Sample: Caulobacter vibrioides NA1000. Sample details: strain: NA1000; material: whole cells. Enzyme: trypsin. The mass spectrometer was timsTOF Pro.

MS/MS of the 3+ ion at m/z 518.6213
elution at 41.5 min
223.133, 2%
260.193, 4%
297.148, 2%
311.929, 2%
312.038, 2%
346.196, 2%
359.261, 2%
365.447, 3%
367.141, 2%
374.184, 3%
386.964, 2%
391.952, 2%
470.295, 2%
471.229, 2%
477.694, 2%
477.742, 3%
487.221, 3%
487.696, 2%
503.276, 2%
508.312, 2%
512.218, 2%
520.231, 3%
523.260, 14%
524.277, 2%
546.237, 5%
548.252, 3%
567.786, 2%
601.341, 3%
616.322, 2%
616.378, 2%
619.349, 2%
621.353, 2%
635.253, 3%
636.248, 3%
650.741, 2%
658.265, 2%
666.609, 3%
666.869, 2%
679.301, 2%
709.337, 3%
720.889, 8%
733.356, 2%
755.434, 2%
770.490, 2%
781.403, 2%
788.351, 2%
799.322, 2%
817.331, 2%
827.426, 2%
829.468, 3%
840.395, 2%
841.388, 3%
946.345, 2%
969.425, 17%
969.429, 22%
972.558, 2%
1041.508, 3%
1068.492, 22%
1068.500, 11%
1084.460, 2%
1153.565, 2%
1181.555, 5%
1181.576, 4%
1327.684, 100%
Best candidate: LLPRPGDWMEVLK 90%
PTMs: none; Elemental formula: C72H116N18O18S; Intensity explained: 42%; Backbone bonds with an ion: 5 of 12; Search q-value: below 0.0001; Measured neutral mass: 1552.842 Da; Residues whose order the peaks leave open: P3-W8, M9-E10, L12-K13
Assigned peaks: y2 (260.193); y3 (359.261); y4-H2O (470.295); internal PRPGD (523.260); internal WMEV (546.237); y5-H2O (601.341); y5 (619.349); y12 2+ (720.889); y11 (1327.684)